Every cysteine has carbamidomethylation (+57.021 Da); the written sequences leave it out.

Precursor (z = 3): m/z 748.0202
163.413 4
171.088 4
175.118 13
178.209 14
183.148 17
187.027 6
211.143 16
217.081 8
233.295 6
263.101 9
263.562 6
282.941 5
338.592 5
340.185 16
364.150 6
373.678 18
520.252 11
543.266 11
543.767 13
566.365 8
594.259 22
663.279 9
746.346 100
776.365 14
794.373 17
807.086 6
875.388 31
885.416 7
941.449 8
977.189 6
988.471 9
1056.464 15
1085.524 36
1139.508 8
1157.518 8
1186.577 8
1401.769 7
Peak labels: y1 = 175.12; y4 = 520.25; y6 = 746.35; y6++ = 373.68; y7 = 875.39; y8 = 988.47; y9 = 1085.52; y9++ = 543.27; y10 = 1186.58; b6 = 594.26; b8 = 794.37; b9 = 941.45; b10 = 1056.46; b11 = 1157.52; b7-H2O = 663.28; b8-H2O = 776.37; b11-H2O = 1139.51; internal PL-CO = 183.15; internal PL = 211.14; internal DT = 217.08; internal FD = 263.10; internal PLE = 340.19; internal FDT = 364.15; y9++ 13C = 543.77
Ranked matches: {"GDAHNVSIFDTPLEPEMVDR": "confident"}
Elemental formula: C96H148N26O34S
Monoisotopic mass: 2241.0372 Da
Share of listed intensity explained: 83%
Backbone bonds with an ion: 10 of 19
Observed mass: 2241.039 Da
Residues whose order the peaks leave open: G1-V6, S7-I8, P15-E16, M17-D19

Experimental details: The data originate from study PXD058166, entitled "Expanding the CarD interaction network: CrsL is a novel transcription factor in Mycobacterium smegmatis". Organism(s): Mycolicibacterium smegmatis. Experimental condition: material: cells; genotype: wild type (untagged); time: stationary phase (24 h); medium: Middlebrook 7H9 with 0.2% glycerol and 0.05% Tween 80; extract: anti-FLAG immunoprecipitation eluate. The enzyme used for digestion was trypsin. The instrument was Orbitrap Fusion Lumos, and the fragmentation method was HCD.